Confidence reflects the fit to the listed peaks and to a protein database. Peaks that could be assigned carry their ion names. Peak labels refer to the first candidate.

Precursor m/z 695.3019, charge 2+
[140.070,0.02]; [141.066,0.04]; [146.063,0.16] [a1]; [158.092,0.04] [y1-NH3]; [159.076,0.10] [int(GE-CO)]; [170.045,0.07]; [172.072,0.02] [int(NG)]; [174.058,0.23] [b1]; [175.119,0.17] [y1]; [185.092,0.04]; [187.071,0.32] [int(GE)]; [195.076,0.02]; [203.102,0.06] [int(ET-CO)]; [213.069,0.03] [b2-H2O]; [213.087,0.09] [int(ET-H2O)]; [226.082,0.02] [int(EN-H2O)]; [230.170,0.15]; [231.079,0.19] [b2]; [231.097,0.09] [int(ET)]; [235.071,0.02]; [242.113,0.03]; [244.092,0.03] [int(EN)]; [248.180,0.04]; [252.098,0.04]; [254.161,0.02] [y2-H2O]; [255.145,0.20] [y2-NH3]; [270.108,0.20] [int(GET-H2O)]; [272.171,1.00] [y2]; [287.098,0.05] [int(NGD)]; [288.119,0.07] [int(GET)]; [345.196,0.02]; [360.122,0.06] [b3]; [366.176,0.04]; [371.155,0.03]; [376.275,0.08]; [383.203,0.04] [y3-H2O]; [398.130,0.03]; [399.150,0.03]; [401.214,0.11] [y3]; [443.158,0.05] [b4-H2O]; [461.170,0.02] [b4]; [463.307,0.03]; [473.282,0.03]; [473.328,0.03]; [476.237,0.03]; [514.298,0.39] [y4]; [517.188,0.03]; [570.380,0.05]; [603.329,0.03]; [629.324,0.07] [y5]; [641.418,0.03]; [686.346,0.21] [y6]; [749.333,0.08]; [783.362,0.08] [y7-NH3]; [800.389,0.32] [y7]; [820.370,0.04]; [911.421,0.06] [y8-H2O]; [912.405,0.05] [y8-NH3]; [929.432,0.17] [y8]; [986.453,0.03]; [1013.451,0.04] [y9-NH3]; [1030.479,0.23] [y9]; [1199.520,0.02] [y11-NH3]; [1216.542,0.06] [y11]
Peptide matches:
1. [Acetyl]-MGETENGDIEPR (confidence 0.99)
Calculated monoisotopic mass: 1388.5878 Da
Error: +1.0 ppm
Intensity explained: 82%
Bond coverage: 11 of 11
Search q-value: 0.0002
Protein match: Stretchin-Mlck, isoform R (Strn-Mlck, A1ZA73)
Species: Drosophila melanogaster
Order not shown by the fragments: none

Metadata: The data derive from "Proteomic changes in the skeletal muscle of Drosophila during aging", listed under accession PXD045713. This sample is of Drosophila melanogaster origin. Recorded for this sample: run type: fraction series; strain: w1118; material: thorax (skeletal muscle), male; mixed conditions: age 1 week and 8 weeks; fraction: 8. The proteins underwent trypsin digestion. The measurements used Orbitrap Fusion as the mass spectrometer and HCD for fragmentation.